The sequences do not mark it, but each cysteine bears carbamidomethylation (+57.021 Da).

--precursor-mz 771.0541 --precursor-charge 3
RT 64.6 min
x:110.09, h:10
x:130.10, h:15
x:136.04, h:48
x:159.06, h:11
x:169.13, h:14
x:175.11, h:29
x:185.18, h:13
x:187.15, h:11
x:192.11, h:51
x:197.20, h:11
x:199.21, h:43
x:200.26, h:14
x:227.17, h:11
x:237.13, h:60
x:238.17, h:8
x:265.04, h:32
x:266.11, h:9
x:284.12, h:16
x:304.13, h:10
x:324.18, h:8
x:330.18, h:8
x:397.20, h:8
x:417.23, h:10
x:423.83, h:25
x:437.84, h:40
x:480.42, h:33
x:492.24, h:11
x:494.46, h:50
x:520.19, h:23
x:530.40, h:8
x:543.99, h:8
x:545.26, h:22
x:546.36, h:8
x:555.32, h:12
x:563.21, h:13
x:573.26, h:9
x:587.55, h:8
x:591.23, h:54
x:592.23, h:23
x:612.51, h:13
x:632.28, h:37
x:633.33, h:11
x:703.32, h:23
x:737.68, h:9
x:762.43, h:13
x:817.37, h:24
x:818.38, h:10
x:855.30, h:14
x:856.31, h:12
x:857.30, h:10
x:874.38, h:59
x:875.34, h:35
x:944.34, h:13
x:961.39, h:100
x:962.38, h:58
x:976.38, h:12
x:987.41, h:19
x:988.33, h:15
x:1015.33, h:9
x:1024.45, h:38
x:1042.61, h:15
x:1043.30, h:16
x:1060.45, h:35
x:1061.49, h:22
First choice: YTPVEGHAPWLVSGNASQLER, 99%
Modified residues: none; Bond coverage: 13 of 20; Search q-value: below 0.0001; Precursor neutral mass: 2310.140 Da; Order not fixed by the main ion series: Y1-T2, P3-A8, P9-W10
Labelled peaks:
m/z 110.09: immonium H
m/z 136.04: immonium Y
m/z 159.06: immonium W
m/z 175.11: y1
m/z 237.13: a2
m/z 265.04: b2
m/z 304.13: y2
m/z 417.23: y3
m/z 437.84: y8^2
m/z 545.26: y4
m/z 546.36: y4 13C
m/z 587.55: y11^2
m/z 632.28: y5
m/z 633.33: y5 13C
m/z 703.32: y6
m/z 817.37: y7
m/z 818.38: y7 13C
m/z 855.30: b8
m/z 874.38: y8
m/z 875.34: y8 13C
m/z 961.39: y9
m/z 962.38: y9 13C
m/z 1024.45: y19^2
m/z 1060.45: y10
m/z 1061.49: y10 13C

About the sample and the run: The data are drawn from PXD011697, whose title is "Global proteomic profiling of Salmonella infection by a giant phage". The material is from Salmonella phage SPN3US. Conditions of this sample: material: cells; medium: M9CA medium with glucose. Digest: trypsin. The instrument in this experiment was Orbitrap Fusion Lumos. Fragments were measured at unit resolution, so match them within 0.5 m/z.